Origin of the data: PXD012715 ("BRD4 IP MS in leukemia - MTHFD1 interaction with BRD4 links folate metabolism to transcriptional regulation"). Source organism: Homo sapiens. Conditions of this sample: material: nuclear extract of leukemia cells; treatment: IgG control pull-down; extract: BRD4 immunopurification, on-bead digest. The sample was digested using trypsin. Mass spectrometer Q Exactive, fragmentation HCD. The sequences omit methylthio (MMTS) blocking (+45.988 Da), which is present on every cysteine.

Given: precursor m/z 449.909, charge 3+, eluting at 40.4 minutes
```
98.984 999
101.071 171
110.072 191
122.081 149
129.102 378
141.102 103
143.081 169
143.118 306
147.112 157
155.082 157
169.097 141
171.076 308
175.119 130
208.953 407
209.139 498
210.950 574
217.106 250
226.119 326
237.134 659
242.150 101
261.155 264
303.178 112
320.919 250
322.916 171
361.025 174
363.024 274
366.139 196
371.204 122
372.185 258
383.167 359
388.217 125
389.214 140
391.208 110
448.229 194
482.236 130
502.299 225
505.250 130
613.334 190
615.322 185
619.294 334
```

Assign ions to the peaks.
147.112 y1, 261.155 y2, 389.214 y3, 502.299 y4, 237.134 b2, 391.208 b4, 448.229 b5, 505.250 b6, 619.294 b7, 129.102 y1-H2O, 371.204 y3-H2O, 372.185 y3-NH3, 613.334 y5-NH3, 209.139 a2, 383.167 int(PGGGN), 482.236 int(PGGGNV), 101.071 imm. Q, 110.072 imm. H

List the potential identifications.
{"HVPGGGNVQIQNK": "secure, 99%"}

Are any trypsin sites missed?
Zero missed sites.